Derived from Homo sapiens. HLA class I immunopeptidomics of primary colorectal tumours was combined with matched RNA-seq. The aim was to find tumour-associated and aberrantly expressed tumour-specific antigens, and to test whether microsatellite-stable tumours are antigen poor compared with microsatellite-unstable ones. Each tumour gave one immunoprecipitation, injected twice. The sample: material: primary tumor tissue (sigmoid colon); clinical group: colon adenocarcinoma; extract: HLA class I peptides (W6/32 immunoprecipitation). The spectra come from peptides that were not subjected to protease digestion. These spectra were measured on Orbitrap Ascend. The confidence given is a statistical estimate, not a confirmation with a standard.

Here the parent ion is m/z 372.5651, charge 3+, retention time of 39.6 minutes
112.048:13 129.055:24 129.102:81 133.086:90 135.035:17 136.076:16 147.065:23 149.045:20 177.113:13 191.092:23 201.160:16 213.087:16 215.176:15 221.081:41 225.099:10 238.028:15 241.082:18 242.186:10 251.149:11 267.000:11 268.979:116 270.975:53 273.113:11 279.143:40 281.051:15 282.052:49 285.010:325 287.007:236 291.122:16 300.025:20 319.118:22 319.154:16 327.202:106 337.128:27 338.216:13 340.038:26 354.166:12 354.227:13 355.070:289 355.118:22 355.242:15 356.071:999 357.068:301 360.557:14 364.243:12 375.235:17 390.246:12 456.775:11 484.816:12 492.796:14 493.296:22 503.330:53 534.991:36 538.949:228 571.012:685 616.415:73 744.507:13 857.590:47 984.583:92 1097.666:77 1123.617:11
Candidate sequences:
- EELKIKRSL, 90%
Modified residues: none
Elemental formula: C49H90N14O15
Mass error: +2.2 ppm
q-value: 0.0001
Precursor neutral mass: 1114.673 Da
Stretches of unproven order: R7-S8
Ion assignments: y3 +RSL at 375.24, y4 +K at 503.33, y5 +I at 616.42, y6 +K at 744.51, y7 +L at 857.59, b8 at 984.58, b8++ at 492.80, y6-NH3++ at 364.24, y8-H2O++ at 484.82, b2-H2O at 241.08, b3-H2O at 354.17